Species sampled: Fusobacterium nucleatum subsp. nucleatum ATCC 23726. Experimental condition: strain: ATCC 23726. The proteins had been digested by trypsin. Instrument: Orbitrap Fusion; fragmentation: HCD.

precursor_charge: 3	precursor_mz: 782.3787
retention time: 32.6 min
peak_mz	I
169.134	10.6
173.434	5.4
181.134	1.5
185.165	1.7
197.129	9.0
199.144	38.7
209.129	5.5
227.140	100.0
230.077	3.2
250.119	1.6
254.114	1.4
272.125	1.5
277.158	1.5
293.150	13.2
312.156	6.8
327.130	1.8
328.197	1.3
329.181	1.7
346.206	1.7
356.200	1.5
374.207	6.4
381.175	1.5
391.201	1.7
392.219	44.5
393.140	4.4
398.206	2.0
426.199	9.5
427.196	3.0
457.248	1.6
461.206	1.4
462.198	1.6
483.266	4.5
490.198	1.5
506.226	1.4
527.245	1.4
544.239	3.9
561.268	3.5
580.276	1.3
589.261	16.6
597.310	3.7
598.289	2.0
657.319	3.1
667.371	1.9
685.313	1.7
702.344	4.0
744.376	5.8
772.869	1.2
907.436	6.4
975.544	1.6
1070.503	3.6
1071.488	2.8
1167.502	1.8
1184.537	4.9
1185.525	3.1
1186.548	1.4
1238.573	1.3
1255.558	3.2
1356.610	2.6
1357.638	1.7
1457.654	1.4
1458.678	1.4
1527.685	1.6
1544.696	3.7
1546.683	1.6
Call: (+26.02)-VADNYLVSTTANYYFNHQAK (confidence 90%)
Mods: an acetaldehyde adduct on the N-terminus; Calculated monoisotopic mass: 2344.1124 Da; Mass error: +0.8 ppm; Intensity explained: 31%; Bond coverage: 15 of 19; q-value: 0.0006; From protein: Outer membrane protein transport protein, Ompp1/FadL/TodX family (HMPREF0397_0080, D5RA45); Protein positions: 343-362; Taxon: Fusobacterium nucleatum; Precursor neutral mass: 2344.114 Da
Identified fragments:
| m/z | ion |
|---|---|
| 169.134 | a2 |
| 197.129 | b2 |
| 312.156 | b3 |
| 328.197 | y3-H2O |
| 329.181 | y3-NH3 |
| 346.206 | y3 |
| 393.140 | internal-DNY |
| 398.206 | a4 |
| 426.199 | b4 |
| 483.266 | y4 |
| 506.226 | internal-DNYL |
| 527.245 | y8-NH3^2 |
| 561.268 | a5 |
| 580.276 | y5-NH3 |
| 589.261 | b5 |
| 597.310 | y5 |
| 685.313 | b6-NH3 |
| 702.344 | b6 |
| 744.376 | y6 |
| 772.869 | y13^2 |
| 907.436 | y7 |
| 1070.503 | y8 |
| 1167.502 | y9-NH3 |
| 1184.537 | y9 |
| 1238.573 | y10-NH3 |
| 1356.610 | y11 |
| 1457.654 | y12 |
| 1527.685 | y13-NH3 |
| 1544.696 | y13 |